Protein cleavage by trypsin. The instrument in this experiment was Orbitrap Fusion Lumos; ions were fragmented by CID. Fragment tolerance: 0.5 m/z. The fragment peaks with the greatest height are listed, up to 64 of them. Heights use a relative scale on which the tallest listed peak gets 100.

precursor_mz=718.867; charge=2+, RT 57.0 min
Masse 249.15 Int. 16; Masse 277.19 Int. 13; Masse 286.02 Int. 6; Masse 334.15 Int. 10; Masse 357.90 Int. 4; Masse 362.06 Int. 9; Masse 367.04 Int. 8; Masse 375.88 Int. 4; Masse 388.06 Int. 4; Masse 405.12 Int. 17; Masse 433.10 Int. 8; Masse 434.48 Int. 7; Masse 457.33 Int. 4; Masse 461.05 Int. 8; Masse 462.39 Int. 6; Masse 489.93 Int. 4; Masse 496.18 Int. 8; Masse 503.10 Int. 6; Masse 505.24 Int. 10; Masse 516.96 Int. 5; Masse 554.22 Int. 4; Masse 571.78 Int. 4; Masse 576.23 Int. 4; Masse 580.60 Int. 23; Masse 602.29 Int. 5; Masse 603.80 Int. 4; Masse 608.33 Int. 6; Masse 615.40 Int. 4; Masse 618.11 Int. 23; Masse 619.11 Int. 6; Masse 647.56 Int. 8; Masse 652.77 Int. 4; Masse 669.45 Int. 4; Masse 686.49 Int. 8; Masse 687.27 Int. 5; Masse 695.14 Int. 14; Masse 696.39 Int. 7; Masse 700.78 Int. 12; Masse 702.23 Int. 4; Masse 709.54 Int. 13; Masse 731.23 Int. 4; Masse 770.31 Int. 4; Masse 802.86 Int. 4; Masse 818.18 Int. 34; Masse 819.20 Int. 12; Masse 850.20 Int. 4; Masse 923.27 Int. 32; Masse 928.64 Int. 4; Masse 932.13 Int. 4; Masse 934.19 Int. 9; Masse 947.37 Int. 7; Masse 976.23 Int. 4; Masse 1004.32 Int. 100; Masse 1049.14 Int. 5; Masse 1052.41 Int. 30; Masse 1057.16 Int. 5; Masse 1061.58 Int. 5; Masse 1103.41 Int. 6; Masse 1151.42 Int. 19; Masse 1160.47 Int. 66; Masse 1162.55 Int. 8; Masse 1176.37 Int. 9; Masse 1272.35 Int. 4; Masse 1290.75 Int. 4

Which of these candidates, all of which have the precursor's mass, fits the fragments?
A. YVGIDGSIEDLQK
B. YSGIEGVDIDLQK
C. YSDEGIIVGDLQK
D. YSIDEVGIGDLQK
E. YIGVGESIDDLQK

Pick E, YIGVGESIDDLQK.

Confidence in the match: secure
Peak assignments: 249.15 (a2); 277.19 (b2); 334.15 (b3); 388.06 (y3); 405.12 (a4); 433.10 (b4); 489.93 (b5); 503.10 (y4); 580.60 (y11²⁺); 618.11 (y5); 709.54 (precursor-H2O²⁺); 731.23 (y6); 818.18 (y7); 934.19 (b9); 947.37 (y8); 1004.32 (y9); 1049.14 (b10); 1103.41 (y10); 1160.47 (y11); 1162.55 (b11); 1272.35 (b12-H2O)